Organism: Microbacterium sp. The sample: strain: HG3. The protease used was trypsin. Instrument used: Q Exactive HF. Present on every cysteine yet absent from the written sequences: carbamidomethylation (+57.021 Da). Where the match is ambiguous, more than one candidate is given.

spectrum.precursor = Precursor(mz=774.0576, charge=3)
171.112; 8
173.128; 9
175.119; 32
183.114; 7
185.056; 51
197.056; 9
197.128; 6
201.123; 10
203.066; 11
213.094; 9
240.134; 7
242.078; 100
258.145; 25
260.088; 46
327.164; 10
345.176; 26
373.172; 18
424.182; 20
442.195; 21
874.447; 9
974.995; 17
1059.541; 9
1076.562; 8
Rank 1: DSGISLGAVSDLEPYWEAVRR
Match probability: 0.90
PTMs: none | Precursor error: +0.6 ppm | Matched intensity: 85% | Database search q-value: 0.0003 | Observed mass: 2319.151 Da
Ions assigned: int. GI (171.112), int. IS-CO (173.128), y1 (175.119), int. IS-H2O (183.114), b2-H2O (185.056), int. IS (201.123), b2 (203.066), int. SGI-H2O (240.134), b3-H2O (242.078), int. SGI (258.145), b3 (260.088), a4 (345.176), b4 (373.172), b5-H2O (442.195), y15 2+ (874.447), y19 2+ (1059.541), y8 (1076.562)